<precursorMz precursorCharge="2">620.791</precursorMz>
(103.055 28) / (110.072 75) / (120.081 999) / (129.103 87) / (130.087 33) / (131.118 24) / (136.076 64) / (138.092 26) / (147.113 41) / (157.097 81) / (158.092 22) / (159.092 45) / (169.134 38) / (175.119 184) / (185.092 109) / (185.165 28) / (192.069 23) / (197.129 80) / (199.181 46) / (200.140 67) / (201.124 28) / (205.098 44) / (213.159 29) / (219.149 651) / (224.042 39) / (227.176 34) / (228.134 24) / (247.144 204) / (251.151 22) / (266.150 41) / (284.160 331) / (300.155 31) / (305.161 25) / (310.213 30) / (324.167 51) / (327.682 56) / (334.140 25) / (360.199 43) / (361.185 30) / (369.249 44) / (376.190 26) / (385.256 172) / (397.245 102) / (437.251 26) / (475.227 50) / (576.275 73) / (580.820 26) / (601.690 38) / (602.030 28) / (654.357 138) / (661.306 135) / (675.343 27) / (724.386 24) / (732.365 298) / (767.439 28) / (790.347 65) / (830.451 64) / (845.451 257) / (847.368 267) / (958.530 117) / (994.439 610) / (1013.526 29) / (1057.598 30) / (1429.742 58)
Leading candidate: FVFGEWNGER - 99%
Modifications: none; Molecular formula: C58H77N15O16; Monoisotopic mass: 1239.5673 Da; Source protein: Uncharacterized oxidoreductase YkpB (ykpB, O31717); Position in protein: 144-153; Precursor neutral mass: 1239.567 Da
Peak labels:
  120.08 immonium F
  158.09 y1-NH3
  159.09 immonium W
  175.12 y1
  205.10 int. FG
  219.15 a2
  247.14 b2
  334.14 int. FGE
  361.19 y3
  475.23 y4
  661.31 y5
  790.35 y6
  847.37 y7
  994.44 y8

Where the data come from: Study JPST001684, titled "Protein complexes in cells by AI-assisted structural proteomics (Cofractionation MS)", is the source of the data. The specimen is from Bacillus subtilis subsp. subtilis str. 168. Sample details: strain: 168. Digestion: trypsin. MS/MS acquired on Q Exactive.